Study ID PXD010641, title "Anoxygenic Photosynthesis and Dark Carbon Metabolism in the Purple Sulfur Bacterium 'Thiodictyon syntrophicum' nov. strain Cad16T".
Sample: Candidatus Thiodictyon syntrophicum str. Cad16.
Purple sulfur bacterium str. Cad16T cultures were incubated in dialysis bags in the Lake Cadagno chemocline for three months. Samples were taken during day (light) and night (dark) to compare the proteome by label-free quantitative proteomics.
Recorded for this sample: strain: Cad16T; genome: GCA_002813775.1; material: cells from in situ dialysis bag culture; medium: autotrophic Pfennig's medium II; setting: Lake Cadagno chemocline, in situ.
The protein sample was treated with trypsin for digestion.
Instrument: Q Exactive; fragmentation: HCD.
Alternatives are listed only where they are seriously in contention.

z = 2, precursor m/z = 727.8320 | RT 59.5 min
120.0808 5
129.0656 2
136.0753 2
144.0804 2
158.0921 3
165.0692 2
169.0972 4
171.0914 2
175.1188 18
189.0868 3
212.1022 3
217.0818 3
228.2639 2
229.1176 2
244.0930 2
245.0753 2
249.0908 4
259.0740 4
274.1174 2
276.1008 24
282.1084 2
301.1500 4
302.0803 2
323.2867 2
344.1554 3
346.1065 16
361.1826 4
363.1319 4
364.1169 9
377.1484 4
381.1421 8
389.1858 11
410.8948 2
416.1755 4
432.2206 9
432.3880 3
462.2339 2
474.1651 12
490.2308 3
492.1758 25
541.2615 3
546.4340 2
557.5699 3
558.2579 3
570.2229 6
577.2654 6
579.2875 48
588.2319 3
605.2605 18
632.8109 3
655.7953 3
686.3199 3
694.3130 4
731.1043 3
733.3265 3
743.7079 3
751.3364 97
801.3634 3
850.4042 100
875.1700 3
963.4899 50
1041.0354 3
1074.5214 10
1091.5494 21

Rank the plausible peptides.
#1 DTM(+15.99)QLVGDFAGER [99%]

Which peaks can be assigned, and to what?
y8 at 850.40, y7 at 751.34, y9 at 963.49, y5 at 579.29, b4 at 492.18, internal M(+15.99)Q at 276.10, y10 at 1091.55, y1 at 175.12, b5 at 605.26, b3-H2O at 346.11, b4-H2O at 474.17, internal M(+15.99)QL at 389.19, y10-NH3 at 1074.52, y4 at 432.22, b3 at 364.12, a5 at 577.27, Imm-F at 120.08, internal TM(+15.99)Q at 377.15, y6 at 694.31, y3 at 361.18, internal TM(+15.99) at 249.09, b6-H2O at 686.32, y7-H2O at 733.33, b5-CH4SO at 541.26, internal TM(+15.99)QL at 490.23, y1-NH3 at 158.09, b2 at 217.08, y3-NH3 at 344.16, b5-NH3 at 588.23, a2 at 189.09, internal AG at 129.07

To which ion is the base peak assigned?
Identity of m/z 850.4042: y8 - the last 8 residues (VGDFAGER), charge 1+.

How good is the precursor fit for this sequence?
The deviation from the calculated m/z of 727.8326 is -0.9 ppm.

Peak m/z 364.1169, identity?
The peak at m/z 364.1169 is the ion b3, which here means the first 3 residues (DTM), charge 1+.

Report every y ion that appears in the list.
y1, y3, y4, y5, y6, y7, y8, y9 and y10.